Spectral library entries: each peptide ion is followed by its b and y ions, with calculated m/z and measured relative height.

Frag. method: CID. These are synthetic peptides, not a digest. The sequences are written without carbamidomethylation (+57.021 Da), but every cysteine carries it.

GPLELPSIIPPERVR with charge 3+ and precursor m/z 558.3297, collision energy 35
pic 268.166 / 600 (b3)
pic 377.222 / 700 (y6++)
pic 397.208 / 900 (b4)
pic 433.764 / 300 (y7++)
pic 490.306 / 100 (y8++)
pic 510.292 / 1899 (b5)
pic 533.822 / 300 (y9++)
pic 582.348 / 10000 (y10++)
pic 638.890 / 4099 (y11++)
pic 694.377 / 500 (b7)
pic 703.412 / 9302 (y12++)
pic 753.437 / 200 (y6)
pic 759.954 / 5601 (y13++)
pic 920.545 / 100 (b9)

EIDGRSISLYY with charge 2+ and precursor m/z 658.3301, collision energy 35
pic 243.134 / 700 (b2)
pic 345.145 / 7900 (y2)
pic 358.161 / 100 (b3)
pic 429.719 / 200 (b8++)
pic 458.229 / 900 (y3)
pic 486.261 / 900 (b9++)
pic 537.267 / 900 (y9++)
pic 545.261 / 3401 (y4)
pic 567.793 / 10000 (b10++)
pic 571.283 / 300 (b5)
pic 593.809 / 200 (y10++)
pic 745.377 / 200 (y6)
pic 771.400 / 2000 (b7)
pic 858.432 / 1600 (b8)
pic 958.499 / 300 (y8)
pic 971.516 / 6299 (b9)
pic 1073.526 / 3501 (y9)
pic 1134.579 / 3701 (b10)

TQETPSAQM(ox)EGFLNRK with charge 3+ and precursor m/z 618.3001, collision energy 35
pic 230.114 / 900 (b2)
pic 359.156 / 300 (b3)
pic 460.204 / 300 (b4)
pic 697.348 / 3201 (y12++)
pic 747.872 / 2400 (y13++)
pic 812.393 / 10000 (y14++)

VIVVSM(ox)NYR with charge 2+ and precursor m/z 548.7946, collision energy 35
pic 175.119 / 300 (y1)
pic 213.160 / 3601 (b2)
pic 312.228 / 3401 (b3)
pic 338.182 / 400 (y2)
pic 343.650 / 200 (y5++)
pic 393.184 / 200 (y6++)
pic 411.297 / 2200 (b4)
pic 442.718 / 5601 (y7++)
pic 452.225 / 600 (y3)
pic 498.329 / 500 (b5)
pic 499.260 / 500 (y8++)
pic 599.261 / 900 (y4)
pic 645.364 / 300 (b6)
pic 686.293 / 6802 (y5)
pic 759.407 / 300 (b7)
pic 785.361 / 6001 (y6)
pic 884.429 / 10000 (y7)
pic 922.470 / 500 (b8)

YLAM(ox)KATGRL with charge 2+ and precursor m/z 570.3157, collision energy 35
pic 277.155 / 2000 (b2)
pic 345.224 / 1333 (y3)
pic 348.192 / 1333 (b3)
pic 396.723 / 2000 (y7++)
pic 432.242 / 10000 (y8++)
pic 446.272 / 3333 (y4)
pic 488.784 / 2666 (y9++)
pic 495.227 / 2000 (b4)
pic 504.768 / 6665 (b9++)
pic 517.309 / 7998 (y5)
pic 623.322 / 667 (b5)
pic 645.404 / 4666 (y6)
pic 694.359 / 667 (b6)
pic 792.440 / 2000 (y7)
pic 795.407 / 667 (b7)
pic 863.477 / 3999 (y8)

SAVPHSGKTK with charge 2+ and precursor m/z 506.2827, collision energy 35
pic 159.076 / 600 (b2)
pic 248.160 / 200 (y2)
pic 258.145 / 1200 (b3)
pic 329.188 / 600 (y6++)
pic 355.198 / 100 (b4)
pic 376.255 / 200 (y3)
pic 377.714 / 10000 (y7++)
pic 382.706 / 200 (b8++)
pic 427.248 / 2600 (y8++)
pic 433.277 / 500 (y4)
pic 462.767 / 400 (y9++)
pic 492.257 / 400 (b5)
pic 520.309 / 800 (y5)
pic 579.289 / 300 (b6)
pic 636.310 / 400 (b7)
pic 657.368 / 500 (y6)
pic 754.421 / 9600 (y7)
pic 764.405 / 600 (b8)
pic 853.489 / 200 (y8)
pic 865.453 / 400 (b9)

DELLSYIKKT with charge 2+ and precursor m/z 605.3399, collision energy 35
pic 245.077 / 7500 (b2)
pic 248.160 / 1801 (y2)
pic 358.161 / 8501 (b3)
pic 370.221 / 700 (y6++)
pic 376.255 / 1600 (y3)
pic 426.763 / 1000 (y7++)
pic 471.245 / 2200 (b4)
pic 483.305 / 6401 (y8++)
pic 489.340 / 1200 (y4)
pic 545.811 / 700 (b9++)
pic 547.826 / 6001 (y9++)
pic 558.277 / 1000 (b5)
pic 652.403 / 2600 (y5)
pic 721.340 / 2200 (b6)
pic 739.435 / 10000 (y6)
pic 834.424 / 3201 (b7)
pic 852.519 / 6001 (y7)
pic 962.519 / 500 (b8)
pic 965.603 / 1899 (y8)
pic 1090.614 / 1700 (b9)

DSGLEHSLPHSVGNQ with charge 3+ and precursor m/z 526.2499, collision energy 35
pic 203.066 / 600 (b2)
pic 369.680 / 100 (y7++)
pic 373.172 / 300 (b4)
pic 420.198 / 1500 (b8++)
pic 468.725 / 400 (b9++)
pic 502.214 / 200 (b5)
pic 504.241 / 100 (y5)
pic 602.789 / 400 (y11++)
pic 630.304 / 700 (b12++)
pic 639.273 / 200 (b6)
pic 658.815 / 1000 (b13++)
pic 687.842 / 1100 (y13++)
pic 715.837 / 10000 (b14++)
pic 738.353 / 500 (y7)
pic 839.389 / 200 (b8)

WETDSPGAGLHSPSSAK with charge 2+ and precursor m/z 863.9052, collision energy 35
pic 305.182 / 370 (y3)
pic 316.129 / 1111 (b2)
pic 392.214 / 247 (y4)
pic 413.725 / 247 (y8++)
pic 417.177 / 617 (b3)
pic 442.235 / 123 (y9++)
pic 477.754 / 123 (y10++)
pic 489.267 / 2839 (y5)
pic 506.265 / 370 (y11++)
pic 532.204 / 1605 (b4)
pic 554.791 / 1729 (y12++)
pic 576.299 / 3704 (y6)
pic 598.307 / 4443 (y13++)
pic 619.236 / 1482 (b5)
pic 619.775 / 1975 (b12++)
pic 655.820 / 494 (y14++)
pic 706.344 / 5801 (y15++)
pic 713.358 / 2715 (y7)
pic 716.289 / 247 (b6)
pic 755.334 / 370 (b15++)
pic 770.866 / 864 (y16++)
pic 773.310 / 370 (b7)
pic 790.852 / 864 (b16++)
pic 826.442 / 1357 (y8)
pic 844.347 / 864 (b8)
pic 883.463 / 3210 (y9)
pic 901.369 / 247 (b9)
pic 954.500 / 988 (y10)
pic 1011.522 / 1729 (y11)
pic 1014.453 / 864 (b10)
pic 1108.575 / 10000 (y12)
pic 1151.512 / 3457 (b11)
pic 1195.607 / 5928 (y13)
pic 1238.544 / 2839 (b12)
pic 1310.634 / 864 (y14)
pic 1411.681 / 1357 (y15)
pic 1422.628 / 370 (b14)
pic 1580.698 / 494 (b16)

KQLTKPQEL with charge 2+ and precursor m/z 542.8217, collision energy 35
pic 257.161 / 1000 (b2)
pic 261.145 / 500 (y2)
pic 307.679 / 700 (y5++)
pic 348.724 / 300 (b6++)
pic 358.203 / 400 (y6++)
pic 370.245 / 1700 (b3)
pic 389.203 / 400 (y3)
pic 412.753 / 400 (b7++)
pic 414.745 / 600 (y7++)
pic 471.293 / 2600 (b4)
pic 477.274 / 1899 (b8++)
pic 478.774 / 4399 (y8++)
pic 486.256 / 7100 (y4)
pic 599.388 / 2500 (b5)
pic 614.351 / 4900 (y5)
pic 696.440 / 500 (b6)
pic 715.398 / 5298 (y6)
pic 824.499 / 1000 (b7)
pic 828.483 / 10000 (y7)
pic 953.541 / 200 (b8)
pic 956.541 / 8398 (y8)

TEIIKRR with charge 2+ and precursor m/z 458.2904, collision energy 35
pic 175.119 / 3701 (y1)
pic 231.098 / 2800 (b2)
pic 286.703 / 1100 (y4++)
pic 331.220 / 700 (y2)
pic 343.245 / 10000 (y5++)
pic 344.182 / 4700 (b3)
pic 371.235 / 300 (b6++)
pic 407.767 / 600 (y6++)
pic 572.399 / 1600 (y4)
pic 585.361 / 200 (b5)
pic 685.483 / 500 (y5)
pic 741.462 / 3000 (b6)